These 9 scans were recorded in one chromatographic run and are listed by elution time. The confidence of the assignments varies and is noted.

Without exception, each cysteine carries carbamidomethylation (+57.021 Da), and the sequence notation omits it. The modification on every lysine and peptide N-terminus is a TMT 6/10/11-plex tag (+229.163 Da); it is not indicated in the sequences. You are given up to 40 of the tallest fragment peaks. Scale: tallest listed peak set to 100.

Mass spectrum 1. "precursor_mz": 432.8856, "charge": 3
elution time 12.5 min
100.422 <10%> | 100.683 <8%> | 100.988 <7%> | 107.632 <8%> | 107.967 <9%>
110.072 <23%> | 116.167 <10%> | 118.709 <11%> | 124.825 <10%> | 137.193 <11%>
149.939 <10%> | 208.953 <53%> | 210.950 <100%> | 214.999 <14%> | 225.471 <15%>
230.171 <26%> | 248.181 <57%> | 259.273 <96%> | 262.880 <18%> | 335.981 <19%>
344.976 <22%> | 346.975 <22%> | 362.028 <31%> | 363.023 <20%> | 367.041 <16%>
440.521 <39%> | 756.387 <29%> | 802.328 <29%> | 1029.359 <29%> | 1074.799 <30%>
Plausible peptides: none found

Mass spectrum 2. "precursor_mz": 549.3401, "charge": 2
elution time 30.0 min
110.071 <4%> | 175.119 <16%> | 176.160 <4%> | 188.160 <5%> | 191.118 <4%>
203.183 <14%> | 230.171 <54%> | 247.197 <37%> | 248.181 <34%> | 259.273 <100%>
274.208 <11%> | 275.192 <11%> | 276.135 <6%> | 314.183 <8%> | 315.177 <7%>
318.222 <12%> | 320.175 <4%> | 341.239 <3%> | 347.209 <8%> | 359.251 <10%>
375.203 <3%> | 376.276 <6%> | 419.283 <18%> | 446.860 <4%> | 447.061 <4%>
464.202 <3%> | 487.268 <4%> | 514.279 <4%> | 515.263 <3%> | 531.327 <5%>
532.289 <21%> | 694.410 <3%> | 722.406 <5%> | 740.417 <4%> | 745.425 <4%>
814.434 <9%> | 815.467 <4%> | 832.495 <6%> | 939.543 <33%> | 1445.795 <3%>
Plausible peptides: no confident match

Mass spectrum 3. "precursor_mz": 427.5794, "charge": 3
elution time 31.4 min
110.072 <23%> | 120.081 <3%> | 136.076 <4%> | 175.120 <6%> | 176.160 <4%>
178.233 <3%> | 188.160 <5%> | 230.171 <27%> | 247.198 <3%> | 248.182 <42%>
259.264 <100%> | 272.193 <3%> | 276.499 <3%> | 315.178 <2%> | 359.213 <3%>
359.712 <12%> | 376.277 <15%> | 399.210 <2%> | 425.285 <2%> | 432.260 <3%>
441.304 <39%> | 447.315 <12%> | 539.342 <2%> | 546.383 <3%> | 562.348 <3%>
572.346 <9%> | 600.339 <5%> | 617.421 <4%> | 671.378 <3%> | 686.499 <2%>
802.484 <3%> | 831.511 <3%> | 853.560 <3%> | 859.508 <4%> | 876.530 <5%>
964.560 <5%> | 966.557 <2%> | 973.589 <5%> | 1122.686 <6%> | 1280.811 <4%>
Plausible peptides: no reliable match

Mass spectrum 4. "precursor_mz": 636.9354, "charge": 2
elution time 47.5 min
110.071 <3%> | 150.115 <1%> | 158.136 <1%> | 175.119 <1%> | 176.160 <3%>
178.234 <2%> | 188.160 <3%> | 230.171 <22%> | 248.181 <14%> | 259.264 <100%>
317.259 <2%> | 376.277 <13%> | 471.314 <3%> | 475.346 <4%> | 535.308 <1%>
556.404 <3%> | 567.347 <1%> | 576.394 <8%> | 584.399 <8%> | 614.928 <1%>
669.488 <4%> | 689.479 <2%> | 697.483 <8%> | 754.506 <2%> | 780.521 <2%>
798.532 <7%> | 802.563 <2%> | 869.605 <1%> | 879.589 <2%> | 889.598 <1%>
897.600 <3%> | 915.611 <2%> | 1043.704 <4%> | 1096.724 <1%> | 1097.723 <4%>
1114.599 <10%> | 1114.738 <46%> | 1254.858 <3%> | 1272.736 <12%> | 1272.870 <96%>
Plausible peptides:
1. LGAILISK	medium, 65%
Peak labels:
110.071 <3%> <?> | 150.115 <1%> <?> | 158.136 <1%> <?> | 175.119 <1%> <?> | 176.160 <3%> <?>
178.234 <2%> <?> | 188.160 <3%> <?> | 230.171 <22%> <tag ion> | 248.181 <14%> <?> | 259.264 <100%> <?>
317.259 <2%> <?> | 376.277 <13%> <y1> | 471.314 <3%> <b3> | 475.346 <4%> <?> | 535.308 <1%> <?>
556.404 <3%> <a4> | 567.347 <1%> <?> | 576.394 <8%> <y3> | 584.399 <8%> <b4> | 614.928 <1%> <?>
669.488 <4%> <a5> | 689.479 <2%> <y4> | 697.483 <8%> <b5> | 754.506 <2%> <?> | 780.521 <2%> <?>
798.532 <7%> <?> | 802.563 <2%> <y5> | 869.605 <1%> <a7> | 879.589 <2%> <b7-18> | 889.598 <1%> <?>
897.600 <3%> <b7> | 915.611 <2%> <?> | 1043.704 <4%> <?> | 1096.724 <1%> <?> | 1097.723 <4%> <?>
1114.599 <10%> <?> | 1114.738 <46%> <?> | 1254.858 <3%> <?> | 1272.736 <12%> <?> | 1272.870 <96%> <p>

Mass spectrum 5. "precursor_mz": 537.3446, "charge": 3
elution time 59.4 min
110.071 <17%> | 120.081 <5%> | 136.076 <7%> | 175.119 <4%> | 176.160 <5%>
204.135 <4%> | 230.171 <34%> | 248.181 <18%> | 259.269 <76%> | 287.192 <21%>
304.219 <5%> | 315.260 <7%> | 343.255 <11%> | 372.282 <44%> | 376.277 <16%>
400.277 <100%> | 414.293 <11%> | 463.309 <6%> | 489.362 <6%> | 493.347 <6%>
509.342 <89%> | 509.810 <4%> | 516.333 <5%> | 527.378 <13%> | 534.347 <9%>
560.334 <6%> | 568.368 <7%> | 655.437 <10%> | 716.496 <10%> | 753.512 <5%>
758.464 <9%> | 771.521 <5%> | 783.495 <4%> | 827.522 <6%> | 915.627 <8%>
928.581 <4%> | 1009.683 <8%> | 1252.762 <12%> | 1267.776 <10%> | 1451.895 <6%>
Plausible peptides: unidentified

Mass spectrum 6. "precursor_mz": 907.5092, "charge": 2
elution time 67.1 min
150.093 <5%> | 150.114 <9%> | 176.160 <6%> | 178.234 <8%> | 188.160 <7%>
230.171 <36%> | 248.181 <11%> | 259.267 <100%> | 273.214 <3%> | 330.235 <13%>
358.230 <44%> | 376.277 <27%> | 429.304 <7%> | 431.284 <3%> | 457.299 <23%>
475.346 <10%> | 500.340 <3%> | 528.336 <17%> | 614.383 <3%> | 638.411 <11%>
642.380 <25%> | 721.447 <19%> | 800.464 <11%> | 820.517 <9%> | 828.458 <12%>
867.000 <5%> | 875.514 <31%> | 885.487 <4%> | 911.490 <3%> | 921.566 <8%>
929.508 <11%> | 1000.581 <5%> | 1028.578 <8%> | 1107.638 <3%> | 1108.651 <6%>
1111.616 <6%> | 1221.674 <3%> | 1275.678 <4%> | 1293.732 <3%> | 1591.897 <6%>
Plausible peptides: no confident match
Part of the spectrum fits: QVANWTVM(ox)YVK (2+), giving 376.277 [y1] | 457.299 [b2] | 475.346 [y2] | 528.336 [b3] | 638.411 [y3] | 642.380 [b4] | 828.458 [b5] | 929.508 [b6] | 1028.578 [b7]

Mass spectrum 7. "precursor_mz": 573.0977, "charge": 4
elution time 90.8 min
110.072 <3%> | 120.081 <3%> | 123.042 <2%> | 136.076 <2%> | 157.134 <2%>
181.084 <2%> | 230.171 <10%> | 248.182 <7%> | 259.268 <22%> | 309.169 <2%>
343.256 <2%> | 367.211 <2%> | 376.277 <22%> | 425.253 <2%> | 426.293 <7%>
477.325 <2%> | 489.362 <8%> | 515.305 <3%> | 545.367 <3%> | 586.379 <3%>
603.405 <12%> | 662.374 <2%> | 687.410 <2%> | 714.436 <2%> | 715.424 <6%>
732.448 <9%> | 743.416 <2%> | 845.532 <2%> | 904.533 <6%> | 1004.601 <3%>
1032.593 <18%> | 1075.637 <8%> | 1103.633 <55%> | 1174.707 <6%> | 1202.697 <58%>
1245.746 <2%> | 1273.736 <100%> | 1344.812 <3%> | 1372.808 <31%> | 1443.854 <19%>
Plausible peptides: unassigned

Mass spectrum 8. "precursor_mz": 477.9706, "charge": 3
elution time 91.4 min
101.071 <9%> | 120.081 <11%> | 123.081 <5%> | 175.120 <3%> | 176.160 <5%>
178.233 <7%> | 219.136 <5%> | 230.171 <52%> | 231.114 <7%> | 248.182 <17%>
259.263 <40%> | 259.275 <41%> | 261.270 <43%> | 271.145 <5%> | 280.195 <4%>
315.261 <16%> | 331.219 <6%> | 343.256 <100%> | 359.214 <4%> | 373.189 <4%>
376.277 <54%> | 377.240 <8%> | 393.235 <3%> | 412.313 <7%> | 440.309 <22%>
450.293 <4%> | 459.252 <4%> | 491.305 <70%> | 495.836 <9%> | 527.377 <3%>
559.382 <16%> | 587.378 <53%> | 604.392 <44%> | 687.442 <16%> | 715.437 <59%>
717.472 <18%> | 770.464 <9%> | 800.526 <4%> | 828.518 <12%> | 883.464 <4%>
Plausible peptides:
1. LPFQLLDK	high, 99%
Theoretical neutral mass: 1430.8903 Da
Share of listed intensity explained: 71%
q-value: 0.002
Source protein: Uncharacterized protein YdbA (ydbA, P96596)
Peak labels:
101.071 <9%> <Imm-Q> | 120.081 <11%> <Imm-F> | 123.081 <5%> <?> | 175.120 <3%> <?> | 176.160 <5%> <?>
178.233 <7%> <?> | 219.136 <5%> <?> | 230.171 <52%> <tag ion> | 231.114 <7%> <?> | 248.182 <17%> <?>
259.263 <40%> <?> | 259.275 <41%> <?> | 261.270 <43%> <?> | 271.145 <5%> <?> | 280.195 <4%> <?>
315.261 <16%> <a1> | 331.219 <6%> <?> | 343.256 <100%> <b1> | 359.214 <4%> <?> | 373.189 <4%> <int(PFQ)>
376.277 <54%> <y1> | 377.240 <8%> <?> | 393.235 <3%> <?> | 412.313 <7%> <a2> | 440.309 <22%> <b2>
450.293 <4%> <?> | 459.252 <4%> <?> | 491.305 <70%> <y2> | 495.836 <9%> <?> | 527.377 <3%> <?>
559.382 <16%> <a3> | 587.378 <53%> <b3> | 604.392 <44%> <y3> | 687.442 <16%> <a4> | 715.437 <59%> <b4>
717.472 <18%> <y4> | 770.464 <9%> <?> | 800.526 <4%> <a5> | 828.518 <12%> <b5> | 883.464 <4%> <?>

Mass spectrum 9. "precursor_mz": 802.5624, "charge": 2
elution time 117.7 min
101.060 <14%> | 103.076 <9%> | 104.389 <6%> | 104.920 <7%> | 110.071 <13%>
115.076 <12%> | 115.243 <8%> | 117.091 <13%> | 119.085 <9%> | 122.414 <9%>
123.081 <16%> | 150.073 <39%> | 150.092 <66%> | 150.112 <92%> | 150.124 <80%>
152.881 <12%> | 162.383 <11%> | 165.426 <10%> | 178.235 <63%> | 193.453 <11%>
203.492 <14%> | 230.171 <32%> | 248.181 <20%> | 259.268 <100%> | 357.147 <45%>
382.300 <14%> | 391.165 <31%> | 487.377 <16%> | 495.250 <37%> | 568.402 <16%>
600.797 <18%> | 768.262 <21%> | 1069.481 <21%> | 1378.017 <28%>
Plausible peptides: none found

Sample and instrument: The biological source of the sample is Bacillus subtilis PY79. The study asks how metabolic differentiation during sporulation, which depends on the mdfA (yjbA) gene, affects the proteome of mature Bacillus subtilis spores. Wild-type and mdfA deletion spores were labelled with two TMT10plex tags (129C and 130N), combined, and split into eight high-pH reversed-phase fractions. Sample conditions: strain: PY79; material: mature spores; extract: high pH reversed-phase peptide fraction; fraction: 7. Proteolysis: trypsin. Instrument: Orbitrap Fusion.